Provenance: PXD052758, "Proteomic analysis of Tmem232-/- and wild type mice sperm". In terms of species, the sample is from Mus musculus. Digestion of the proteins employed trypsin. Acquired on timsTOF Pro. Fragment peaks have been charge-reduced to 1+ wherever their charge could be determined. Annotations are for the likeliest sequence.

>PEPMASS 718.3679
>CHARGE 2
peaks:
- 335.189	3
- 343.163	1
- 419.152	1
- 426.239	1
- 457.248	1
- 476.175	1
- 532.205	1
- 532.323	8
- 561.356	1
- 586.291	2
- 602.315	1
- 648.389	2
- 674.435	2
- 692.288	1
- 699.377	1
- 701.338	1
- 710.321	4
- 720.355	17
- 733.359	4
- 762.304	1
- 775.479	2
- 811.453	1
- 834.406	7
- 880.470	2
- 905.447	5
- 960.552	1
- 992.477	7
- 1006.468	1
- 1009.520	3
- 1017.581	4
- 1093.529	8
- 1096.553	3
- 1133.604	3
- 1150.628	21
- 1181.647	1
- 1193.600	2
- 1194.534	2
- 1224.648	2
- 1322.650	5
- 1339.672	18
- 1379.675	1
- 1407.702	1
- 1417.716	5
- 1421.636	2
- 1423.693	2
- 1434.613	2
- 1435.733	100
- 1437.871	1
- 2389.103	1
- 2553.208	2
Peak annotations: [(457.248, "y4"), (586.291, "y5 +E"), (733.359, "y6 +F"), (834.406, "y7 +T"), (905.447, "y8 +A"), (992.477, "y9 +S"), (1093.529, "y10 +T"), (602.315, "b7"), (426.239, "b5-H2O")]
Match: SGVVTSATFEQPGR
Confidence in the match: probable, 90%
Mass error: +7.6 ppm
Share of listed intensity explained: 13%
Bond coverage: 7 of 13
From protein: CDP-diacylglycerol--glycerol-3-phosphate 3-phosphatidyltransferase, mitochondrial (Pgs1, Q8BHF7)
Location: 523-536
Neutral mass: 1434.721 Da
Order not shown by the fragments: S1-V4, Q11-R14